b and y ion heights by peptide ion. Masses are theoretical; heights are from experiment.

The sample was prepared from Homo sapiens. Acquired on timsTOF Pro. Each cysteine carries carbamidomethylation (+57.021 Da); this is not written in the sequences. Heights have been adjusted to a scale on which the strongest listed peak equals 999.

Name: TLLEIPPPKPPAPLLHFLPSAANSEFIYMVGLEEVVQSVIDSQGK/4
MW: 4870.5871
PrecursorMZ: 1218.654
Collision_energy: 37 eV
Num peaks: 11
534.252 442 y5+
570.350 500 b5+
644.841 992 y12++
647.336 464 y6+
746.404 778 y7+
794.415 956 y15++
833.436 228 y8+
961.495 999 y9+
991.001 842 y18++
1047.543 171 y19++
1060.563 150 y10+

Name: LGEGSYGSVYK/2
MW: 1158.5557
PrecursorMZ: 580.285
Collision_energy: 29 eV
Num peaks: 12
300.155 868 b3+
310.176 58 y2+
409.245 999 y3+
444.209 142 b5+
553.298 500 y5+
607.272 126 b6+
716.361 279 y6+
803.393 347 y7+
850.394 168 b9+
860.415 720 y8+
989.457 536 y9+
1046.479 121 y10+

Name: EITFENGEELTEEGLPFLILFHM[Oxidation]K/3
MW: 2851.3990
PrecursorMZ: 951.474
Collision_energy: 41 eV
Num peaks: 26
243.134 999 b2+
344.182 442 b3+
431.207 471 y3+
459.267 614 y7++
491.250 820 b4+
578.276 642 y4+
581.328 956 y9++
620.293 585 b5+
666.381 614 y11++
691.360 207 y5+
730.902 942 y12++
734.336 421 b6+
795.423 435 y13++
804.444 478 y6+
902.489 685 y15++
917.528 521 y7+
920.400 500 b8+
967.011 706 y16++
1060.043 692 y18++
1064.596 471 y8+
1117.064 728 y19++
1161.649 450 y9+
1162.526 378 b10+
1181.585 557 y20++
1255.120 392 y21++
1305.643 371 y22++

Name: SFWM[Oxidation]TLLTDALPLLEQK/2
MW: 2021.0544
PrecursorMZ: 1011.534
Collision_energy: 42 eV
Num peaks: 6
421.187 515 b3+
727.435 539 y6+
840.519 86 y7+
895.438 624 b7+
1026.583 367 y9+
1353.799 999 y12+

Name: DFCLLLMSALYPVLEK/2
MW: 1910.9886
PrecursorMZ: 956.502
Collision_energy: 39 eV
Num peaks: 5
536.217 615 b4+
585.361 365 y5+
649.301 999 b5+
748.424 653 y6+
861.508 845 y7+